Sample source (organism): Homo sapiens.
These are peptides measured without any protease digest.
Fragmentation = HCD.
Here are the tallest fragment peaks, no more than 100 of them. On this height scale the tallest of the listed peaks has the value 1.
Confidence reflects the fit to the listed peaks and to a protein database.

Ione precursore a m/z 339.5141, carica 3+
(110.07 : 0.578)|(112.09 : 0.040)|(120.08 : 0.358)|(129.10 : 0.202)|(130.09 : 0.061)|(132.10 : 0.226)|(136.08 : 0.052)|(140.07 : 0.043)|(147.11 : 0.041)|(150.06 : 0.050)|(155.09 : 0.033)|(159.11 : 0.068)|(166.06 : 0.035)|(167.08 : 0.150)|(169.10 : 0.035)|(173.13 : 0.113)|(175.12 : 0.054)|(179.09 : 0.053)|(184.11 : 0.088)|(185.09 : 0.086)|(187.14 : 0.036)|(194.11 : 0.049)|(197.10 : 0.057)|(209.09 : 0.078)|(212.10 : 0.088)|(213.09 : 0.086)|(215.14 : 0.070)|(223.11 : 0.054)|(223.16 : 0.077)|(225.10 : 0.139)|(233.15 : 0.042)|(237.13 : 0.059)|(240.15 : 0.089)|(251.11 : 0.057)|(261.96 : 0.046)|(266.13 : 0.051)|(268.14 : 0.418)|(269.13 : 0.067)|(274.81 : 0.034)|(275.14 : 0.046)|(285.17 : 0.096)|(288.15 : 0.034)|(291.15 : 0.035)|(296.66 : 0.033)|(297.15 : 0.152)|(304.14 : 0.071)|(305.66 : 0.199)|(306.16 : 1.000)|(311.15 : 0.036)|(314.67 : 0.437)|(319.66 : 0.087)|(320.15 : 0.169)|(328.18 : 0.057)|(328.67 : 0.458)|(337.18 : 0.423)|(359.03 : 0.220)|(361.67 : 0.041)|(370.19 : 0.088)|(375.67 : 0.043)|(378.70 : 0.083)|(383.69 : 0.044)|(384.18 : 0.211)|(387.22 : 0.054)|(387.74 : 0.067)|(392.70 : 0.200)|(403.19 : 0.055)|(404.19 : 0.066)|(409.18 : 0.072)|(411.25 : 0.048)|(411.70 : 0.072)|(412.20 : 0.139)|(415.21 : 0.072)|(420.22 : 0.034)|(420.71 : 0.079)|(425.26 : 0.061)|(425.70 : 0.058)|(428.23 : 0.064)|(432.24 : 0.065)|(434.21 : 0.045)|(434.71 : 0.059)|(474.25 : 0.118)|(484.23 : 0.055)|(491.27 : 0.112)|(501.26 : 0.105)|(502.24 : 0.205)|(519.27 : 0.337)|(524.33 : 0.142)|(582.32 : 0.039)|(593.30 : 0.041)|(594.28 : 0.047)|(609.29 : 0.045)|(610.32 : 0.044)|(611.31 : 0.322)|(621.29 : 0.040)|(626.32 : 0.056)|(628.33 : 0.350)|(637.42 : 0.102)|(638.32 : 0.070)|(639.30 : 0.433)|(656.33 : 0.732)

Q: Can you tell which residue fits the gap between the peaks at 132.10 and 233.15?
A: The match is threonine (T): gap 101.05, residue mass 101.05.

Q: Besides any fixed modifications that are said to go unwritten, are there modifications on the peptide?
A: No, nothing to report.

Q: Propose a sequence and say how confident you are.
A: QRFSHQTL
Posterior probability: 99%
Alternatives: none

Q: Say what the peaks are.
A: 656.33 b5; 110.07 imm H; 328.67 b5^2; 639.30 b5-NH3; 268.14 b2-NH3; 120.08 imm F; 628.33 a5; 519.27 b4; 132.10 y1; 384.18 b6-NH3^2; 502.24 b4-NH3; 392.70 b6^2; 320.15 b5-NH3^2; 491.27 a4; 501.26 b4-H2O; 285.17 b2; 319.66 b5-H2O^2; 415.21 b3-NH3; 638.32 b5-H2O; 215.14 y2-H2O; 432.24 b3; 434.71 b7-NH3^2; 434.21 b7-H2O^2; 383.69 b6-H2O^2; 233.15 y2; 112.09 imm R-NH3

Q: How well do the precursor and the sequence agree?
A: Calculated m/z: 339.5139; error: +0.5 ppm.

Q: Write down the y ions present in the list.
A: y1 and y2.

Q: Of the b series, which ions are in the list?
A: b2, b3, b4, b5 and b6.